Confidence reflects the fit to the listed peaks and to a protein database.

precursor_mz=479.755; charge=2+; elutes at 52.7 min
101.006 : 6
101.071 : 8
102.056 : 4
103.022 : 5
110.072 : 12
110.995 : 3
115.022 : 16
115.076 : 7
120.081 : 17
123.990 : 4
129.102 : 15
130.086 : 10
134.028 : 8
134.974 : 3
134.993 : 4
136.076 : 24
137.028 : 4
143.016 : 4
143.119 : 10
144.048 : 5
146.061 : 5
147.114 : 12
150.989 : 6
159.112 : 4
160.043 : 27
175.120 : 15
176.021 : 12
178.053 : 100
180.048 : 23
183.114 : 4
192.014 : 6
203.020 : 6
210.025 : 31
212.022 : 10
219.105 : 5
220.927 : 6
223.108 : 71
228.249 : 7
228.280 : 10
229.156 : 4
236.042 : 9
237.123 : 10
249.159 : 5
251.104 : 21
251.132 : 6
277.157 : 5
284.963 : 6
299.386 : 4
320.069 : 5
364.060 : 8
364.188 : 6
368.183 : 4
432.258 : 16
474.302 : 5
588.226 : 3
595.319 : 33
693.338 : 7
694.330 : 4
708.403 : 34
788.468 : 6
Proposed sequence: SYLYSVAR (0.90)
Mods: none; Chemical formula: C44H67N11O13; Cleavages seen: 4 of 7; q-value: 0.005; Neutral mass: 957.495 Da; Residues the ladder does not order: S1-Y2, S5-A7
Interpreted peaks:
- y1, 175.120
- y4, 432.258
- y5, 595.319
- y6, 708.403
- b2, 251.104
- b3, 364.188
- a2, 223.108
- imm(Y), 136.076

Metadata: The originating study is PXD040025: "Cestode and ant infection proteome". Derived from Temnothorax nylanderi. Enzyme used for proteolysis: trypsin. Peptides were fragmented with HCD and the spectra were recorded on Q Exactive HF.